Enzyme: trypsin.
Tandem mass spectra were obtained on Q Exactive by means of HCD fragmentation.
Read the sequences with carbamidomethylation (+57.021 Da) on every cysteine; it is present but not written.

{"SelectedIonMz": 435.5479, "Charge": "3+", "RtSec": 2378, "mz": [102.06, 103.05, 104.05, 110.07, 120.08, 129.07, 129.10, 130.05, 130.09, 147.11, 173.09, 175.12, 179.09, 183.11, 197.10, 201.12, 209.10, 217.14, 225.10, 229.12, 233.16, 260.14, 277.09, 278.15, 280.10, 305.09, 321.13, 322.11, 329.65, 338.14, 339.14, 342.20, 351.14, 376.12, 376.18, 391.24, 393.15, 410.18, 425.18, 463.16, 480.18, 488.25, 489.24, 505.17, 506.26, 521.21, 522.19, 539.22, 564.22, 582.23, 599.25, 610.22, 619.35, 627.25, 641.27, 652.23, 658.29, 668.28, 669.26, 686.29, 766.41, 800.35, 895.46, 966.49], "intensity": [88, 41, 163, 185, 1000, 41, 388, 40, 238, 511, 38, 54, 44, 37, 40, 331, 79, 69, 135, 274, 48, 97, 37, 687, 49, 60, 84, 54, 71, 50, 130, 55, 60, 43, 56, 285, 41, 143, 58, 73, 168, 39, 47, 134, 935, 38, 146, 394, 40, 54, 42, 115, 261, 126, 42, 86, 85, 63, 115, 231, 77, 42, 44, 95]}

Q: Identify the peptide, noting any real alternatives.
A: NSHAEFLDIMK - confident

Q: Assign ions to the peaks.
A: 102.06 (immonium E); 104.05 (immonium M); 110.07 (immonium H); 120.08 (immonium F); 129.10 (y1-H2O); 130.09 (y1-NH3); 147.11 (y1); 197.10 (int(SH-CO)); 201.12 (int(LD-CO)); 209.10 (int(HA)); 225.10 (int(SH)); 229.12 (int(LD)); 260.14 (y2-H2O); 278.15 (y2); 322.11 (b3-NH3); 338.14 (int(HAE)); 339.14 (b3); 342.20 (int(LDI)); 376.18 (int(FLD)); 391.24 (y3); 393.15 (b4-NH3); 410.18 (b4); 425.18 (int(SHAE)); 488.25 (y4-H2O); 489.24 (y4-NH3); 506.26 (y4); 521.21 (b5-H2O); 522.19 (b5-NH3); 539.22 (b5); 619.35 (y5); 658.29 (a6); 668.28 (b6-H2O); 669.26 (b6-NH3); 686.29 (b6); 766.41 (y6); 895.46 (y7); 966.49 (y8)